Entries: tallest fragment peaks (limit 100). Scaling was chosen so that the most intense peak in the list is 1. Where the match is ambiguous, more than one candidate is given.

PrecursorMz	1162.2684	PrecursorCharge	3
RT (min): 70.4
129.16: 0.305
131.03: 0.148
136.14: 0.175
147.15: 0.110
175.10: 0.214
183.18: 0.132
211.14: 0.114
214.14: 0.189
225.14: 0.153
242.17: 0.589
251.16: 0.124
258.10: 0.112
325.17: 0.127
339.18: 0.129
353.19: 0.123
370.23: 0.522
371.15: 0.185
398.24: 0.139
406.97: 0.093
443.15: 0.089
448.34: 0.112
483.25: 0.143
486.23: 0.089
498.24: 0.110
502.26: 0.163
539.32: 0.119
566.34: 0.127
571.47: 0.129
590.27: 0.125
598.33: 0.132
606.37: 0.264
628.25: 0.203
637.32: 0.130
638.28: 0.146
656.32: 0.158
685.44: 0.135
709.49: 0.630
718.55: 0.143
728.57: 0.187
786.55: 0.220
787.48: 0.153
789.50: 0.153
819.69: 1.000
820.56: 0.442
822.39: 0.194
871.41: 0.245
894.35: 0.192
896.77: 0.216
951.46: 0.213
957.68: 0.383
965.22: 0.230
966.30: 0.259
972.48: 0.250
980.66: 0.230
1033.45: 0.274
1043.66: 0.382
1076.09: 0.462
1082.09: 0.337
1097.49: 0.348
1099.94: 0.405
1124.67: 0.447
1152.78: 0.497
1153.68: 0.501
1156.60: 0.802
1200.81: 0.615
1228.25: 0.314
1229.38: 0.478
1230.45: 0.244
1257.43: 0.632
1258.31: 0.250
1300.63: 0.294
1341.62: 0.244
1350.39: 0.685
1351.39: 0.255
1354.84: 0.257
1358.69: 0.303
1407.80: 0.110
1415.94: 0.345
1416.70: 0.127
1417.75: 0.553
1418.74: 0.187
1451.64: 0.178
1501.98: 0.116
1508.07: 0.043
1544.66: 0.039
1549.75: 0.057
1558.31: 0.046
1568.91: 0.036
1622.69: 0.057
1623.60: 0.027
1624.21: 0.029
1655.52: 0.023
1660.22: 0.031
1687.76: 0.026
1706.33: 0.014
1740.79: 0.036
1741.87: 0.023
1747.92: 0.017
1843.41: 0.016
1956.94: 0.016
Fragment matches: 147.15 -> y1, 606.37 -> y5, 822.39 -> y7, 951.46 -> y8, 1417.75 -> y12, 709.49 -> y12++, 1740.79 -> y15, 871.41 -> y15++, 1099.94 -> y19++, 1200.81 -> y21++, 1257.43 -> y22++, 1350.39 -> y23++, 1415.94 -> y24++, 1451.64 -> y25++, 1501.98 -> y26++, 1558.31 -> y27++, 1622.69 -> y28++, 1082.09 -> y28+++, 1124.67 -> y29+++, 242.17 -> b2, 370.23 -> b3, 483.25 -> b4, 786.55 -> b7, 972.48 -> b8, 129.16 -> y1-H2O, 258.10 -> y2-NH3, 225.14 -> b2-NH3, 353.19 -> b3-NH3, 566.34 -> b5-H2O, 637.32 -> b6-H2O, 638.28 -> b6-NH3, 214.14 -> a2, 1156.60 -> precursor-H2O+++, 371.15 -> b3 iso1, 1418.74 -> y12 iso1, 1741.87 -> y15 iso1
Sequences that fit:
  LQQLTAMWLSDNQSKPLIPLQKETDTETQK (prob. 99%)
PTMs: none
Formula: C152H250N40O51S
Calculated monoisotopic mass: 3483.7919 Da
Error: -2.5 ppm
Intensity explained: 46%
Bonds covered: 16 of 29
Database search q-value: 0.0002
From protein: Erbin (Erbin, Q80TH2)
Protein positions: 390-419
Species: Mus musculus

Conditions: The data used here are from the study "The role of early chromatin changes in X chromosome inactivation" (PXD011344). The biological material was derived from Mus musculus. Proteolysis was carried out with trypsin. Instrument: Orbitrap Fusion (fragmentation by HCD). The fragment scans are low resolution (about ±0.5 m/z).